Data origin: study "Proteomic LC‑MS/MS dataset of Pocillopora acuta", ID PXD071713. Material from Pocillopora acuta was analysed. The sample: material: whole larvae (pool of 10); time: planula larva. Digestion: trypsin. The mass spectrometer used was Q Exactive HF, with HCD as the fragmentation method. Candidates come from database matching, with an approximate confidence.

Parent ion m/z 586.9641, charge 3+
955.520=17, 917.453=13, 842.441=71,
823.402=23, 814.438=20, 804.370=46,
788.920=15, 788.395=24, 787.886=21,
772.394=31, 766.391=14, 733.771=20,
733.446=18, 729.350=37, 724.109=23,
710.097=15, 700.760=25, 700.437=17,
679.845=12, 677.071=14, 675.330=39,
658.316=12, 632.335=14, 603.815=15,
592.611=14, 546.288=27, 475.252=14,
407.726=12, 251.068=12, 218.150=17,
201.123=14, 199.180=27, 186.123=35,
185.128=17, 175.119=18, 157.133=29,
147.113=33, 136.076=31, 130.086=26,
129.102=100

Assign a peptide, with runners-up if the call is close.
{"LADDRSALLEEAEQAK": 0.90}

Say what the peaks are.
* 129.102 = y1-H2O
* 130.086 = y1-NH3
* 147.113 = y1
* 157.133 = a2
* 185.128 = b2
* 201.123 = y2-NH3
* 218.150 = y2
* 475.252 = y4
* 546.288 = y5
* 658.316 = b6
* 675.330 = y6
* 729.350 = b7
* 787.886 = y14++
* 788.395 = y14++ isotope
* 804.370 = y7
* 814.438 = a8
* 823.402 = y15++
* 842.441 = b8
* 917.453 = y8
* 955.520 = b9

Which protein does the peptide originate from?
Myosin motor domain-containing protein (pdam_00005731, A0A3M6UZZ8, Pocillopora damicornis), residues 1383 to 1398 (shared; other genes: 1).

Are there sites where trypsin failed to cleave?
It contains 1, located after R5.

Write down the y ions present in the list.
y1, y2, y4, y5, y6, y7, y8, y14 and y15.

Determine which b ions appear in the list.
b2, b6, b7, b8 and b9.